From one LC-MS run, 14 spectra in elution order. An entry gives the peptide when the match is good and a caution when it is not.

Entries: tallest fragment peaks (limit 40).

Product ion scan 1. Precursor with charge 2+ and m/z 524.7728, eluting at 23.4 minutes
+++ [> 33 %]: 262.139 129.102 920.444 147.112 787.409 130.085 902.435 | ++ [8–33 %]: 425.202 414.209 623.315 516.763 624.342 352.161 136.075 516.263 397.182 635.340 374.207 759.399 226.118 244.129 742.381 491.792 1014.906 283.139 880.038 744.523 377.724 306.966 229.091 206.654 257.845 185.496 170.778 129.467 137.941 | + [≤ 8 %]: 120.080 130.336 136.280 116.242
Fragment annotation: no ion series assigned
Best match: none found
Observed mass: 1047.531 Da

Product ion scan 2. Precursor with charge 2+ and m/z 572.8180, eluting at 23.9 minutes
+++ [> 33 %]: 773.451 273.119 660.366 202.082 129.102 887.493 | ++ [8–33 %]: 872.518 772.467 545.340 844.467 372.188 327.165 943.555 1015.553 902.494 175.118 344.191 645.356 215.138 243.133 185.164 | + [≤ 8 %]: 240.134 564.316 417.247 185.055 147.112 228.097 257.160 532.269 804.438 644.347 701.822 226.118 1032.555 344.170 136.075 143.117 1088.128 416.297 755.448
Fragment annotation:
147.112	y1
416.297	y3
545.340	y4
660.366	y5
773.451	y6
872.518	y7
943.555	y8
202.082	b2
273.119	b3
372.188	b4
129.102	y1-18
185.055	b2-17
344.191	a4
215.138	internal-EI-28
243.133	internal-EI
Best match: SNAVIN(deam)EIRK
Confidence: 0.99
Not ruled out: nothing close
Share of listed intensity explained: 66%
Observed mass: 1143.621 Da
Residues whose order the peaks leave open: S1-N2, I8-R9

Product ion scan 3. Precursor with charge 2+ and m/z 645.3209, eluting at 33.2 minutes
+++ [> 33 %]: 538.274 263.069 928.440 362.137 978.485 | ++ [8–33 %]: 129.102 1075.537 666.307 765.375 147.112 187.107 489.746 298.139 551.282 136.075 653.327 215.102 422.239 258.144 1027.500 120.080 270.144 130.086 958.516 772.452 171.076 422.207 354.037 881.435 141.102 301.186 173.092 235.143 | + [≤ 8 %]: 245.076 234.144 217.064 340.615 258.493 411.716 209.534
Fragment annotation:
147.112	y1
234.144	y2
653.327	y6
881.435	y8
978.485	y9
489.746	y9(2+)
1075.537	y10
538.274	y10(2+)
215.102	b2
765.375	b8
928.440	b9
129.102	y1-18
130.086	y1-17
187.107	a2
551.282	internal-PPDLGA
136.075	immonium Y
Best match: (+26)-TSPPDLGAYQSK
Confidence: 0.80
Not ruled out: nothing close
Observed mass: 1288.627 Da

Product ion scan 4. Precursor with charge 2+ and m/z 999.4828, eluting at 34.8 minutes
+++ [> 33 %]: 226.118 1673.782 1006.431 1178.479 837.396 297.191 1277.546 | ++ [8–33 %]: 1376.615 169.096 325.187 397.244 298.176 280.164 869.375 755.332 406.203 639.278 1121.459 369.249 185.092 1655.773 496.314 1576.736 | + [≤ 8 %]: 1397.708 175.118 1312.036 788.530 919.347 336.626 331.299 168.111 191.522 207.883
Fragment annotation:
175.118	y1
406.203	y4
755.332	y7
869.375	y8
1006.431	y9
1121.459	y10
1178.479	y11
1277.546	y12
639.278	y12(2+)
1376.615	y13
1576.736	y15
1673.782	y16
837.396	y16(2+)
169.096	b2
226.118	b3
325.187	b4
1655.773	y16-18
297.191	a4
185.092	internal-PS
280.164	internal-PSI-18
298.176	internal-PSI
369.249	internal-IVVG
397.244	internal-VPSI
496.314	internal-PSIVV
Best match: (+26)-AAGVPSIVVGDHNYGEGSSR
Confidence: 0.85
Not ruled out: nothing close
Share of listed intensity explained: 93%
Observed mass: 1996.951 Da
Residues whose order the peaks leave open: A1-A2, S6-I7, Y14-E16, G17-S19

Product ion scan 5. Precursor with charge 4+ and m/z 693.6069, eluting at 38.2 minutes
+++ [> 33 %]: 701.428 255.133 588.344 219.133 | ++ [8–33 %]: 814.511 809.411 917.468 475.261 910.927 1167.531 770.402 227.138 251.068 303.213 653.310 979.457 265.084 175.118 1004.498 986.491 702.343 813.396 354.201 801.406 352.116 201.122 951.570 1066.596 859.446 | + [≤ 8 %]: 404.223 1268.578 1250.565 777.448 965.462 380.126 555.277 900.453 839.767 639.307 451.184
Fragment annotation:
175.118	y1
404.223	y4
475.261	y5
588.344	y6
701.428	y7
814.511	y8
951.570	y9
1066.596	y10
809.411	y15(2+)
839.767	y23(3+)
255.133	b2
354.201	b3
813.396	b7
910.927	b16(2+)
979.457	b17(2+)
653.310	b17(3+)
227.138	a2
201.122	internal-VT
451.184	internal-EYSA
Best match: (+26)-LDVTDKDNKVTEYSADHIIIATGAR
Confidence: 0.85
Not ruled out: nothing close
Share of listed intensity explained: 61%
Observed mass: 2770.398 Da
Residues whose order the peaks leave open: L1-D2, T4-D7, N8-V10, T11-A15, T22-A24

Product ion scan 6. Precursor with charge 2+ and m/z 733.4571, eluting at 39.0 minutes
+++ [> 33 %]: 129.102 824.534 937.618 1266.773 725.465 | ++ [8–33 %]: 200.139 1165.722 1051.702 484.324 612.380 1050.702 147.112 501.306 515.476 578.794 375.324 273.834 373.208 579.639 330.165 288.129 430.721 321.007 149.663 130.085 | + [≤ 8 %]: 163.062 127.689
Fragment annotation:
484.324	y4
612.380	y5
725.465	y6
824.534	y7
937.618	y8
1050.702	y9
1165.722	y10
1266.773	y11
200.139	b2
330.165	internal-TDL
1051.702	y9 isotope
Best match: AKTDLIVIQPLVR
Confidence: 0.99
Not ruled out: nothing close
Share of listed intensity explained: 58%
Observed mass: 1464.900 Da
Residues whose order the peaks leave open: A1-K2, P10-R13

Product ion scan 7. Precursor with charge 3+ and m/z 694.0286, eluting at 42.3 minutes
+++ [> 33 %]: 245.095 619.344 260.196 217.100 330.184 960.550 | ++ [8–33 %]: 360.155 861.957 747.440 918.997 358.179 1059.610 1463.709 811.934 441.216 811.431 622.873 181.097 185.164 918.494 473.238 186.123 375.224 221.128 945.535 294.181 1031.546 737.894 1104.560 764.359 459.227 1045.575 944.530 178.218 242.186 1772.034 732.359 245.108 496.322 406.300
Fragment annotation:
260.196	y2
375.224	y3
619.344	y5
747.440	y6
960.550	y8
1059.610	y9
622.873	y11(2+)
737.894	y13(2+)
811.431	y14(2+)
861.957	y15(2+)
918.494	y16(2+)
245.095	b2
358.179	b3
459.227	b4
242.186	y2-18
441.216	b4-18
217.100	a2
330.184	a3
186.123	internal-GK
360.155	internal-PFD
473.238	internal-PFDI
811.934	y14(2+) isotope
918.997	y16(2+) isotope
Best match: (ac)-MALTFDDGKVNVKPFDIK
Confidence: 0.85
Not ruled out: nothing close
Share of listed intensity explained: 78%
Observed mass: 2079.064 Da
Residues whose order the peaks leave open: M1-A2, G8-K9, N11-V12, P14-F15, I17-K18

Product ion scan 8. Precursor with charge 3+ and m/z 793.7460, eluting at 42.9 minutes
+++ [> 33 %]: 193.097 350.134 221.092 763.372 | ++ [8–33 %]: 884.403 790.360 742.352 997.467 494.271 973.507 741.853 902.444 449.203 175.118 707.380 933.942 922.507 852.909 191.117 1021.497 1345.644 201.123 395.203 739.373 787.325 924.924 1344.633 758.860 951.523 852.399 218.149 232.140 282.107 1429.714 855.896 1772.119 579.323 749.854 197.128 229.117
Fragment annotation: no ion series assigned
Best match: unassigned
Observed mass: 2378.216 Da

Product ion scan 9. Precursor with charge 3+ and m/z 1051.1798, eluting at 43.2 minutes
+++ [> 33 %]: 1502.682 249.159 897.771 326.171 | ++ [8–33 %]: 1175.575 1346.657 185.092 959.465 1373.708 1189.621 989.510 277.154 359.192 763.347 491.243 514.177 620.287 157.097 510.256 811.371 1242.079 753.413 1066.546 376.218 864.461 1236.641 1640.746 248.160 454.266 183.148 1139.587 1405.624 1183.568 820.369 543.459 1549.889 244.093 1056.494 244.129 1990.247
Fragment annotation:
248.160	y2
376.218	y3
491.243	y4
620.287	y5
763.347	y6
989.510	y8
1175.575	y10
1405.624	y12
1502.682	y13
820.369	y14(2+)
1183.568	y21(2+)
277.154	b2
359.192	y3-17
811.371	y14-18(2+)
249.159	a2
157.097	internal-PS-28
185.092	internal-PS
244.093	internal-DQ
244.129	internal-DK
326.171	internal-PLD
454.266	internal-PLDK
510.256	internal-PSPLD
514.177	internal-PDDAD
Best match: YLPSPLDKEGIEGIHPDDADLLE(me)EDQTK
Confidence: 0.35
Not ruled out: nothing close
Observed mass: 3150.518 Da

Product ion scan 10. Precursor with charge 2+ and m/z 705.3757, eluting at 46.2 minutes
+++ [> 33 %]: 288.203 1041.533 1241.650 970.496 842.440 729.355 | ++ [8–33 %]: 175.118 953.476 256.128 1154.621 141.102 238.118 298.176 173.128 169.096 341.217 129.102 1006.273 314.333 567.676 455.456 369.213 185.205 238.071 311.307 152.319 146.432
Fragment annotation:
175.118	y1
288.203	y2
729.355	y5
842.440	y6
970.496	y7
1041.533	y8
1154.621	y9
1241.650	y10
169.096	b2
256.128	b3
369.213	b4
953.476	y7-17
238.118	b3-18
141.102	a2
341.217	a4
298.176	internal-PSL
Best match: APSLAQIYYN(deam)LR
Confidence: 0.99
Not ruled out: nothing close
Share of listed intensity explained: 81%
Observed mass: 1408.737 Da
Residues whose order the peaks leave open: A1-P2, Y8-N10

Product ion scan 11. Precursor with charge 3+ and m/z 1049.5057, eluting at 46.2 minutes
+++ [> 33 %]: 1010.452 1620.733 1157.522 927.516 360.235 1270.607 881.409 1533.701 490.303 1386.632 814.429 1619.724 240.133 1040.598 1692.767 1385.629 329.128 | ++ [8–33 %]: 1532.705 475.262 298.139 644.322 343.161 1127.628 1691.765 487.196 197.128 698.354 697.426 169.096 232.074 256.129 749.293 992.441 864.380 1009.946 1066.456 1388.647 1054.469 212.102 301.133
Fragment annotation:
360.235	y3
475.262	y4
881.409	y7
1010.452	y8
1157.522	y9
1270.607	y10
1385.629	y11
1532.705	y12
1619.724	y13
1009.946	y17(2+)
644.322	b6
814.429	b8
927.516	b9
1040.598	b10
1127.628	b11
864.380	y7-17
992.441	y8-18
197.128	b2-18
169.096	internal-PA
232.074	internal-AC(cam)
256.129	internal-SPA
329.128	internal-PAC(cam)
343.161	internal-GDAV
487.196	internal-PAC(cam)AS
1386.632	y11 isotope
1533.701	y12 isotope
1620.733	y13 isotope
Best match: LTEKGDAVLLSPAC(cam)ASFDLFENYEDRGK picked at isotope +1
Confidence: 0.99
Not ruled out: nothing close
Share of listed intensity explained: 76%
Observed mass: 3145.495 Da (M+1 peak)
Residues whose order the peaks leave open: L1-D6, A7-V8, P12-A15, N22-E24, R26-K28

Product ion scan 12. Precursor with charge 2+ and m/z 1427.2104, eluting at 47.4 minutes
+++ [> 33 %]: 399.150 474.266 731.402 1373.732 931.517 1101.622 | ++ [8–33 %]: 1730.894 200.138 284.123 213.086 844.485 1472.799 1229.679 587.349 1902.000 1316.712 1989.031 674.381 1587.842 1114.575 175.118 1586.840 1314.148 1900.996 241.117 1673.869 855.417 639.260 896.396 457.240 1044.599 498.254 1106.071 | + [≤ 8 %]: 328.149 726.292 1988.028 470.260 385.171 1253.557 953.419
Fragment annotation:
175.118	y1
474.266	y4
587.349	y5
674.381	y6
731.402	y7
844.485	y8
931.517	y9
1044.599	y10
1101.622	y11
1229.679	y12
1316.712	y13
1373.732	y14
1472.799	y15
1586.840	y16
1673.869	y17
1730.894	y18
1900.996	y20
1988.028	y21
1114.575	y23(2+)
953.419	b9
457.240	y4-17
1106.071	y23-17(2+)
200.138	a2
213.086	internal-PD
241.117	internal-PE(me)
284.123	internal-PDA
328.149	internal-PE(me)S
385.171	internal-PE(me)SG
399.150	internal-PDAD
498.254	internal-PE(me)SGL
639.260	internal-PDADPE(me)
1587.842	y16 isotope
1902.000	y20 isotope
1989.031	y21 isotope
Best match: NIPDADPE(me)SGLGSNVGSQGLSIGSLPTTR
Confidence: 0.85
Not ruled out: nothing close
Share of listed intensity explained: 94%
Observed mass: 2852.406 Da
Residues whose order the peaks leave open: N1-D6, P7-E8, G10-L11, P26-T28

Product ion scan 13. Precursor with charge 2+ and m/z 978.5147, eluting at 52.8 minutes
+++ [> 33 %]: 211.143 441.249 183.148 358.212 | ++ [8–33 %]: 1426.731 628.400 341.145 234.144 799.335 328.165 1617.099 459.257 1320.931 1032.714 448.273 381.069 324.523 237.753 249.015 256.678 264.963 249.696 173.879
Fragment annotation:
234.144	y2
628.400	y6
1426.731	y13
211.143	b2
358.212	b3
459.257	b4
441.249	b4-18
183.148	a2
341.145	internal-PEN
Best match: (+26)-LAFTAPENVNMNPAILSK
Confidence: 0.40
Not ruled out: nothing close
Observed mass: 1955.015 Da

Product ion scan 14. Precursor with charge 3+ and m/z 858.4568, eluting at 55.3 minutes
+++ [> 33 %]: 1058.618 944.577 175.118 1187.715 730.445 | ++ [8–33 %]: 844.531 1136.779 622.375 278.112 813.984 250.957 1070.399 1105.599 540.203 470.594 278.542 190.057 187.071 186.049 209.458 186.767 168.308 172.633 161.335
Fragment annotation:
175.118	y1
730.445	y6
944.577	y8
1058.618	y9
187.071	b2
Best match: EGFIDKSDFSIFKNTLLTVLER picked at isotope +1
Confidence: 0.60
Not ruled out: nothing close
Observed mass: 2572.349 Da (M+1 peak)

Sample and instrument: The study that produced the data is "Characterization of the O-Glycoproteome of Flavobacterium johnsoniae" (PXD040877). The analysed material came from Flavobacterium johnsoniae UW101. The study characterises the O-glycoproteome of the gliding Bacteroidota bacterium Flavobacterium johnsoniae, identifying glycosylation sites and the major glycan structure. Cells were fractionated into membrane (cell envelope), soluble and culture fluid fractions. Each fraction was separated by SDS-PAGE into 12 bands and analysed. The digest was prepared with trypsin. Measurements were performed with Orbitrap Fusion Lumos as the instrument.